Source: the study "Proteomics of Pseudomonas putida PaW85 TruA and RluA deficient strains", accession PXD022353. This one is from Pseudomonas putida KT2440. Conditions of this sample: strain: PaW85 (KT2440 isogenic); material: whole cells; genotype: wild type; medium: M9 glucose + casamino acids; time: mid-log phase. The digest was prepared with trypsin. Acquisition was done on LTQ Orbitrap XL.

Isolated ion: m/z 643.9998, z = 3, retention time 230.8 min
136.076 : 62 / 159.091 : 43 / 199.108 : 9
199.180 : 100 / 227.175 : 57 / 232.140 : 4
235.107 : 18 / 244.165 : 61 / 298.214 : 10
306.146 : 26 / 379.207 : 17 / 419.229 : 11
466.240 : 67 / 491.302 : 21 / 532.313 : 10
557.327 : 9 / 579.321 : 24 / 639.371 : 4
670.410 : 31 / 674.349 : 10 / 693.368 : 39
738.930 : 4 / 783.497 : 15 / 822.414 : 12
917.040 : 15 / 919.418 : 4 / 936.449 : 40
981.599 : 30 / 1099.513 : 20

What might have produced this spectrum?
LLAYALWYNENLSFGR
Confidence: 99%
Alternatives: none

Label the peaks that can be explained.
a2 at 199.180; y4 at 466.240; immonium Y at 136.076; b2 at 227.175; immonium W at 159.091; y8 at 936.449; y6 at 693.368; internal-AYA at 306.146; y5 at 579.321; y9 at 1099.513; internal-AY at 235.107; y3 at 379.207; y7 at 822.414; internal-LAYA at 419.229; b3 at 298.214; b5 at 532.313; y2 at 232.140; y8-NH3 at 919.418

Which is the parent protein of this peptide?
YaeQ family protein (PP_1476, Q88MU2), residues 44 to 59.

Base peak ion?
mz=199.180; ion=a2; description=the first 2 residues (LL), charge 1+, minus CO

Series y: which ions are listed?
y2, y3, y4, y5, y6, y7, y8 and y9.